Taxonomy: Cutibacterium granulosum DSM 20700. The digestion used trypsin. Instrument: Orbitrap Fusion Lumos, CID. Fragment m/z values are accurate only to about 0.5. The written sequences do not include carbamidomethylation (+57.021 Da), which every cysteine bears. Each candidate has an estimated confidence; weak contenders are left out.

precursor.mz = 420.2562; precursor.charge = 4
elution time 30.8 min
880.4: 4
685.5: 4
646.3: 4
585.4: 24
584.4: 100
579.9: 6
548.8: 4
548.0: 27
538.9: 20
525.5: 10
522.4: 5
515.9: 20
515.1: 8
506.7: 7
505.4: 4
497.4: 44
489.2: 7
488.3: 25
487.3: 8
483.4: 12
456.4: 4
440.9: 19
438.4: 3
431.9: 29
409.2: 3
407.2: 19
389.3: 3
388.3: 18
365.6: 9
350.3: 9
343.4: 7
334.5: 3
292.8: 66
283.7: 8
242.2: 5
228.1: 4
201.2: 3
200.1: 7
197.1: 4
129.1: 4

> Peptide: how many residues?
Length: 15 residues.

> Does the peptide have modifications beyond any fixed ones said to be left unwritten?
None to report.

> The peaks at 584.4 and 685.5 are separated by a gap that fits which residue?
Gap: 101.1 | Match: threonine (T) | Residue mass: 101.0

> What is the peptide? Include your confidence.
RLHLDSGTLTPVLKK
Confidence in the match: 99%

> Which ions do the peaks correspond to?
  242.2 a2
  292.8 y5 2+
  343.4 y6 2+
  365.6 b10 3+
  388.3 y3
  407.2 b3
  431.9 b8-H2O 2+
  440.9 b8 2+
  487.3 y4
  488.3 b9-H2O 2+
  497.4 b9 2+
  522.4 y10 2+
  538.9 b10-H2O 2+
  548.0 b10 2+
  579.9 y11 2+
  584.4 y5
  585.4 y5 M+1
  685.5 y6
  880.4 b8

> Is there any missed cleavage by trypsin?
n = 2; after R1 and K14.

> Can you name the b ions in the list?
b3, b8, b9 and b10.

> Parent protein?
HTH marR-type domain-containing protein (L860_09175, A0A9X5LSH4), residues 67 to 81; number of other genes with the same peptide: 2.